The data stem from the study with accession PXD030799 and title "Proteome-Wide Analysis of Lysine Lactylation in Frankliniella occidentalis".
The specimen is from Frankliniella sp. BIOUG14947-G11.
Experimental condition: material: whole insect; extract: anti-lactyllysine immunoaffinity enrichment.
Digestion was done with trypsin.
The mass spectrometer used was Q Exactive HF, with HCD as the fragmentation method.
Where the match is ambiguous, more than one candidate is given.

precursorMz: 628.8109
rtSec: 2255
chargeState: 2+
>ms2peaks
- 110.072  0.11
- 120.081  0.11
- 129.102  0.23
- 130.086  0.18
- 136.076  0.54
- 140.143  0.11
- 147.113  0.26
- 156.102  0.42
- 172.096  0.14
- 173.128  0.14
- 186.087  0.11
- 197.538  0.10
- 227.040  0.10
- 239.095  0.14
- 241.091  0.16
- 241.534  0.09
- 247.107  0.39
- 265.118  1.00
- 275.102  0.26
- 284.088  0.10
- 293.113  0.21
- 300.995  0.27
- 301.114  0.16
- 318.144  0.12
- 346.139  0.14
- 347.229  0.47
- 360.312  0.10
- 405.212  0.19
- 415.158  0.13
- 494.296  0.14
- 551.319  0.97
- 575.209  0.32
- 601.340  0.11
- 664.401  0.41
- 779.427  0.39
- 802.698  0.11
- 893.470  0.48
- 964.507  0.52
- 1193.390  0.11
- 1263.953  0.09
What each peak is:
147.113: y1 +K
347.229: y2 +K(lac)
494.296: y3 +F
551.319: y4 +G
664.401: y5 +I
779.427: y6 +D
893.470: y7 +N
964.507: y8 +A
293.113: b2 +EY
129.102: y1-H2O
130.086: y1-NH3
275.102: b2-H2O
346.139: b3-H2O
575.209: b5-H2O
265.118: a2
186.087: internal-AN
301.114: internal-AND
405.212: internal-GFK(lac)
120.081: immonium F
136.076: immonium Y
Call: EYANDIGFK(lac)K [strong, 90%]
Modifications: lactylation on K9
Chemical formula: C57H85N13O19
Precursor error: -1.0 ppm
Matched intensity: 70%
Bond coverage: 8 of 9
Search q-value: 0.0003
Neutral mass: 1255.607 Da
Order not fixed by the main ion series: E1-Y2